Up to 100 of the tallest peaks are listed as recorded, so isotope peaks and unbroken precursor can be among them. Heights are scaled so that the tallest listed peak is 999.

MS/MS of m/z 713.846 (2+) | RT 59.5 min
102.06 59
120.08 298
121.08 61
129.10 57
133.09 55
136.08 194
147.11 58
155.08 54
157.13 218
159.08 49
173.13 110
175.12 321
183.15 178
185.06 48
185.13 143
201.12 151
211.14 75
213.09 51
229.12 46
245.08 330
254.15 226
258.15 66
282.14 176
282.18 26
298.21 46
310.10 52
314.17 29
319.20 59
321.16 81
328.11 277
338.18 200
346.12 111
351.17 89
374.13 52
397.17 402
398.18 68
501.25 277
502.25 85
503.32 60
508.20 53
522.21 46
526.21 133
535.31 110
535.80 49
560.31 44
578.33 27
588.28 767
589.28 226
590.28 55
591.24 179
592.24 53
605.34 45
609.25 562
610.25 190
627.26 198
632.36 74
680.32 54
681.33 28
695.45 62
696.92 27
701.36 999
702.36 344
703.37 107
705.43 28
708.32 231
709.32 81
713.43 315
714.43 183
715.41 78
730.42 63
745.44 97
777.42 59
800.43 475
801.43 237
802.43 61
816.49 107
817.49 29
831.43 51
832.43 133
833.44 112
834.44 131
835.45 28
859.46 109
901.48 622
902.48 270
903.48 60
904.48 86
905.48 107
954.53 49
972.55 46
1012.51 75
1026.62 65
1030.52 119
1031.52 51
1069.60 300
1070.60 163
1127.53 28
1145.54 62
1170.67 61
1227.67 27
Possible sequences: {"[Gln->pyro-Glu]-QGIDETVLSYYR": "99%"}
PTMs: cyclisation to pyroglutamate on the N-terminus | Cleavages seen: 9 of 11 | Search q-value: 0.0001 | Protein match: RuBisCO accumulation factor 1 (raf1, Q55875) | Species: Synechocystis sp. | Neutral mass: 1425.677 Da | Order taken from the database: Q1-I3
Marked peaks: 102.06 imm(E), 136.08 imm(Y), 173.13 int TV-28, 175.12 y1, 201.12 int TV, 229.12 int ID, 245.08 int DE, 254.15 a3, 282.14 b3, 321.16 y2-17, 328.11 int DET-18, 338.18 y2, 346.12 int DET, 397.17 b4, 398.18 b4 M+1, 501.25 y3, 502.25 y3 M+1, 508.20 b5-18, 526.21 b5, 588.28 y4, 589.28 y4 M+1, 590.28 y4 M+2, 609.25 b6-18, 610.25 b6-18 M+1, 627.26 b6, 701.36 y5, 702.36 y5 M+1, 703.37 y5 M+2, 708.32 b7-18, 709.32 b7-18 M+1, 800.43 y6, 801.43 y6 M+1, 802.43 y6 M+2, 901.48 y7, 902.48 y7 M+1, 903.48 y7 M+2, 1012.51 y8-18, 1030.52 y8, 1031.52 y8 M+1, 1127.53 y9-18, 1145.54 y9
Likely co-fragmented peptide: AILSTLQNESGPIALEALATK (3+, m/z 714.07): 147.11 y1, 185.13 b2, 298.21 b3, 319.20 y3, 503.32 y5, 632.36 y6, 745.44 y7, 816.49 y8, 1026.62 y10, 1170.67 y12

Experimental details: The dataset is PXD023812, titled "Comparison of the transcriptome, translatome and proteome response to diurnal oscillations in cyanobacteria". This one is from Synechocystis sp. PCC 6803 substr. GT-I. Sample details: strain: PCC 6803 substrain GT-I; material: cells; medium: BG-11; setting: turbidostat photobioreactor, artificial day-night light regime, 7% CO2. Proteins were cut into peptides with trypsin. Which instrument and fragmentation? Q Exactive HF and HCD.